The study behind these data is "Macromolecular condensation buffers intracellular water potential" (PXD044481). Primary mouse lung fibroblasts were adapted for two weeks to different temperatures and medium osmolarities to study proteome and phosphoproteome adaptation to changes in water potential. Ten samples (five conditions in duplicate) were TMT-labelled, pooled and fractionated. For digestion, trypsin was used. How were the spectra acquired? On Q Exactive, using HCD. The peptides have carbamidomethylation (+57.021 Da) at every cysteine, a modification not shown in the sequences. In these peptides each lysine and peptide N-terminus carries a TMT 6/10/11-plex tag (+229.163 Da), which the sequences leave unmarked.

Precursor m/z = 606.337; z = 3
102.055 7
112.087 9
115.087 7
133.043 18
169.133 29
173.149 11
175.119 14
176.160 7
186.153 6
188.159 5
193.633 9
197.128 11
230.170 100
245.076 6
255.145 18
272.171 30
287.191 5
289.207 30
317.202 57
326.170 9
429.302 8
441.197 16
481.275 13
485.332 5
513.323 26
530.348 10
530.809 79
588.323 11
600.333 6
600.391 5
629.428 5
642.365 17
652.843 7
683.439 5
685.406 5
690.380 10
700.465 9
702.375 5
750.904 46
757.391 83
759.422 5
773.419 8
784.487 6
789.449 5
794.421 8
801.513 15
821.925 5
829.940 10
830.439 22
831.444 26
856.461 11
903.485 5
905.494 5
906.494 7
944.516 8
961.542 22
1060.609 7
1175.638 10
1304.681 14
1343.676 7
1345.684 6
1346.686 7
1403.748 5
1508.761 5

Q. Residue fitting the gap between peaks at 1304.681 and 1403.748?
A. The distance between the peaks is 99.067, which fits the residue mass of valine (V), 99.068.

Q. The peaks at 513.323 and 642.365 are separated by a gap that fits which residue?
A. With a residue mass of 129.043, glutamate (E) matches the gap of 129.042.

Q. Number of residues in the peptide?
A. Residue count: 12.

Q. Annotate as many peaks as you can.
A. 102.06 Imm-E; 112.09 Imm-R-NH3; 133.04 Imm-C(cam); 169.13 int. PV-CO; 175.12 y1; 197.13 int. PV; 230.17 whole tag; 245.08 int. ED; 255.15 y2-NH3; 272.17 y2; 289.21 a1; 317.20 b1; 326.17 int. PVE; 429.30 int. AK; 441.20 int. PVED; 481.28 y6++; 485.33 a3; 513.32 b3; 530.35 int. TAK; 530.81 y7++; 588.32 y8++; 600.33 precursor-H2O+++; 629.43 y3; 642.37 b4; 652.84 y9++; 683.44 y4-NH3; 690.38 int. CTAK; 700.47 y4; 702.38 y10++; 750.90 y11++; 757.39 b5; 773.42 b10++; 784.49 y5-NH3; 801.51 y5; 856.46 b6; 944.52 y6-NH3; 961.54 y6; 1060.61 y7; 1175.64 y8; 1304.68 y9; 1403.75 y10

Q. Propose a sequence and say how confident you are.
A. SPVEDVCTAKPR (prob. 99%)

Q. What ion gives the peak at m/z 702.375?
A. Assignment for m/z 702.375: y10++, i.e. the last 10 residues (VEDVCTAKPR), charge 2+.

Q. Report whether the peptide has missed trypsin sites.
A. No, none.

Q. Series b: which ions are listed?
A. b1, b3, b4, b5, b6 and b10.